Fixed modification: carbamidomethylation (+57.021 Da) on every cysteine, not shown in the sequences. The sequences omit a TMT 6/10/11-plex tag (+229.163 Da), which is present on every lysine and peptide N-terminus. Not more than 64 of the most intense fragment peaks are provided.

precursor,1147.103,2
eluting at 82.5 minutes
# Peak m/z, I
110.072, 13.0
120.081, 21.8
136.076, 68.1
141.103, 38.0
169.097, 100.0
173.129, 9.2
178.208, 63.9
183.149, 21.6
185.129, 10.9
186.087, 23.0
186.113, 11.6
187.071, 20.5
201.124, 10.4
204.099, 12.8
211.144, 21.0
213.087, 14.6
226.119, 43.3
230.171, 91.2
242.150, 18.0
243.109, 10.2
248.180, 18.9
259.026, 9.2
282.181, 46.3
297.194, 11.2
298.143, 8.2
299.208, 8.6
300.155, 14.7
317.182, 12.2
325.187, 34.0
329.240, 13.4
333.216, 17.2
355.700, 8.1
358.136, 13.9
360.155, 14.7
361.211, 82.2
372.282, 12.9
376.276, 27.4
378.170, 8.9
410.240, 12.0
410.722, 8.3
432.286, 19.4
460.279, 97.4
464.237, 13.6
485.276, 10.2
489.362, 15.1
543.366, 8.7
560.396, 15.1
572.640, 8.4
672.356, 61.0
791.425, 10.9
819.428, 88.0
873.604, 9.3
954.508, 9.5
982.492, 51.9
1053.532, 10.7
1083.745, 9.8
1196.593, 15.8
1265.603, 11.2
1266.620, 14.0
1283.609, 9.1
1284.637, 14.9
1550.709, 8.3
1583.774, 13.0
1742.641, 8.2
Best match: MVPDFYVDSIADLLPALQG [99%]
Mods: only the fixed ones | Formula: C103[13C]4H166N21[15N]O31S | Backbone bonds with an ion: 10 of 18 | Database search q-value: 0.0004 | Measured neutral mass: 2292.191 Da
Interpreted peaks: 204.099: y2 +QG, 317.182: y3 +L, 485.276: y5 +PA, 361.211: b1 +M, 460.279: b2 +V, 672.356: b4 +PD, 819.428: b5 +F, 982.492: b6 +Y, 1196.593: b8 +VD, 1283.609: b9 +S, 186.087: y2-H2O, 187.071: y2-NH3, 300.155: y3-NH3, 1265.603: b9-H2O, 333.216: a1, 432.286: a2, 282.181: int(LPA), 360.155: int(PDF), 410.240: int(PALQ), 120.081: immonium F, 136.076: immonium Y, 230.171: cleaved tag

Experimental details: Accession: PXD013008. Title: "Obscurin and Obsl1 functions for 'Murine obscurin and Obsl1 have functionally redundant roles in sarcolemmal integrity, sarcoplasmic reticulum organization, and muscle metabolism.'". Origin (species): Mus musculus. The sample: run type: fraction series; material: soleus muscle. Cleavage enzyme: trypsin. Acquisition: HCD on LTQ Orbitrap Elite.